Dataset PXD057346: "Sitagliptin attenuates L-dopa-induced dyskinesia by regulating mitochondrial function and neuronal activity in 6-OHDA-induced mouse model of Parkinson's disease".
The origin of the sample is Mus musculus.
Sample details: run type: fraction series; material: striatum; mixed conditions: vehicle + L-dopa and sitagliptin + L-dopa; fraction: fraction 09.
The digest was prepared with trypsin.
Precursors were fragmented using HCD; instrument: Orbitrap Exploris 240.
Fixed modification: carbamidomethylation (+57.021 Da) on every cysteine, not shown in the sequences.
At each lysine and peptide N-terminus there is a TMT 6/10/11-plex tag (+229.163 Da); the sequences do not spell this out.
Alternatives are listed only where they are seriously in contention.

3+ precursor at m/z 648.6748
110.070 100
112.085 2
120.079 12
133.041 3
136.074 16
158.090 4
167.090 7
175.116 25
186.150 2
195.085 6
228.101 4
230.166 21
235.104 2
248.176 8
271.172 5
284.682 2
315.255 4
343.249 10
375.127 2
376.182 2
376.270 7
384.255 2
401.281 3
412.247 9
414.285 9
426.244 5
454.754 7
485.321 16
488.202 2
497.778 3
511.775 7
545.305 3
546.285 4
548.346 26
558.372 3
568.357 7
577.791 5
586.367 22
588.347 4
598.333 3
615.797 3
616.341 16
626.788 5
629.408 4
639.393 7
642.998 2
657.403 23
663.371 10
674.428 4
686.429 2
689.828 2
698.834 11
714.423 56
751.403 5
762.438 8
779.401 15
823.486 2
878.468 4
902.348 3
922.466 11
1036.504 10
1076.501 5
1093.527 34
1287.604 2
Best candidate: IAATAGHGNCVDFLIR
Chance of being right: 99%
Alternative assignments: nothing close
PTMs: only the fixed ones
Formula: C82[13C]4H139N24[15N]O24S
Error: -11.5 ppm
Taxon: Mus musculus
Ion assignments: 110.070 immonium H | 112.085 immonium R-17 | 120.079 immonium F | 133.041 immonium C(cam) | 158.090 y(1)-17 | 167.090 int(GH-28) | 175.116 y(1) | 195.085 int(GH) | 230.166 tag ion | 271.172 y(2)-17 | 315.255 a(1) | 343.249 b(1) | 375.127 int(CVD) | 376.182 int(DFL) | 384.255 y(3)-17 | 401.281 y(3) | 414.285 b(2) | 426.244 b(7)(2+) | 454.754 b(8)(2+) | 485.321 b(3) | 511.775 b(9)(2+) | 548.346 y(4) | 558.372 a(4) | 568.357 b(4)-18 | 586.367 b(4) | 615.797 y(10)(2+) | 629.408 a(5) | 639.393 b(5)-18 | 642.998 p-17(3+) | 657.403 b(5) | 663.371 y(5) | 686.429 a(6) | 689.828 b(12)-18(2+) | 698.834 b(12)(2+) | 714.423 b(6) | 762.438 y(6) | 922.466 y(7) | 1036.504 y(8) | 1076.501 y(9)-17 | 1093.527 y(9) | 1287.604 y(11)